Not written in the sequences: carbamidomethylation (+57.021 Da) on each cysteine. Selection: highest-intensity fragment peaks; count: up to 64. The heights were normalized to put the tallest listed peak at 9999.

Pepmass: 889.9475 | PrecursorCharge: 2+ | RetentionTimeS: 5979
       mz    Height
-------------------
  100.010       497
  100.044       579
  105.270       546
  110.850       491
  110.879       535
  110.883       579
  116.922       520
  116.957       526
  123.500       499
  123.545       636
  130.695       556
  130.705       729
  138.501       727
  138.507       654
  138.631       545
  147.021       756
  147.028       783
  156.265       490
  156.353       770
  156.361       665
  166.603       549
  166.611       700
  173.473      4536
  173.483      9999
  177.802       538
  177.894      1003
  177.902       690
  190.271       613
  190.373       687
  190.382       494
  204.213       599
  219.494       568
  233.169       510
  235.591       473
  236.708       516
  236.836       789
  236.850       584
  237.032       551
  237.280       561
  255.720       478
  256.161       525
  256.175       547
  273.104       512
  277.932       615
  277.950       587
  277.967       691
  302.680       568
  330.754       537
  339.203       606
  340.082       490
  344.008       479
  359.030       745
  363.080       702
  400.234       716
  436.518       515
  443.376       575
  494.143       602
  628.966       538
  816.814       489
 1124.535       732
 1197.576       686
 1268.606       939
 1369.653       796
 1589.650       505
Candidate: APQITASAFTPEGWFR - 0.60
Peak annotations:
1197.576 y10
1268.606 y11
1369.653 y12

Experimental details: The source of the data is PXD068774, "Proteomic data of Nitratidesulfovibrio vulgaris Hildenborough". Organism of origin: Nitratidesulfovibrio vulgaris str. Hildenborough. Cell pellets freeze-thaw lysed, deoxycholate, DTT/IAA, in-solution trypsin digestion, BSA spike, C18 ziptip desalting; nanoLC C18 120-min gradient, Orbitrap Fusion positive mode, CID MS2 in ion trap, label-free. Experimental condition: strain: Hildenborough DSM 644; material: whole cell pellet; treatment: no sulfamethoxazole; dose: 0 µM; medium: hydrogen, acetate, sulfate; time: day 31, late stationary phase; extract: tryptic digest of crude extract. The digestion used trypsin. Instrument: Orbitrap Fusion; fragmentation: HCD.